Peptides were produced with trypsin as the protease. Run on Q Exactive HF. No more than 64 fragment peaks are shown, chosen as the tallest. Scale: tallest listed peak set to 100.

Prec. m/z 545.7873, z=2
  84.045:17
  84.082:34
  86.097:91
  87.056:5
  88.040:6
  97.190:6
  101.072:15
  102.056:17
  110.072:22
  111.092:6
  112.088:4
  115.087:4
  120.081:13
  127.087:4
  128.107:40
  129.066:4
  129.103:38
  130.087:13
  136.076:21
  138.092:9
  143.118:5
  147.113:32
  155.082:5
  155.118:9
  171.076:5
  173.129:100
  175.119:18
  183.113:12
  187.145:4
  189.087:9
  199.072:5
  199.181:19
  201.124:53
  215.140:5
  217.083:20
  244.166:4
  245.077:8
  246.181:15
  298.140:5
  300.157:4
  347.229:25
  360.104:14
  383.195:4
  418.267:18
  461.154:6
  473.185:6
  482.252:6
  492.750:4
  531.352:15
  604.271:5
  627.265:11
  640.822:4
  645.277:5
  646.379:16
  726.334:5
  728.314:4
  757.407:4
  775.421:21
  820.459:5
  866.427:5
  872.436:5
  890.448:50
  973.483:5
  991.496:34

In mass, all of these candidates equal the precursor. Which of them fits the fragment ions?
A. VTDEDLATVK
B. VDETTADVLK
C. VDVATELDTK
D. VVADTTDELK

VTDEDLATVK, choice A. Count the b and y ions that match: 10 for A, 3 for B, 2 for C and 2 for D.

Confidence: firm, 99%
Fragment matches: immonium E-H2O (84.045); immonium K-NH3 (84.082); immonium L/I (86.097); immonium D (88.040); immonium E (102.056); y1-H2O (129.103); y1-NH3 (130.087); y1 (147.113); a2 (173.129); b2-H2O (183.113); int TD-CO (189.087); int TD-H2O (199.072); b2 (201.124); int TD (217.083); int DE (245.077); y2 (246.181); b3-H2O (298.140); int DLA (300.157); y3 (347.229); int DED (360.104); y4 (418.267); int TDED (461.154); y5 (531.352); y6 (646.379); b7-H2O (726.334); y7-H2O (757.407); y7 (775.421); y8-H2O (872.436); y8 (890.448); y9-H2O (973.483); y9 (991.496)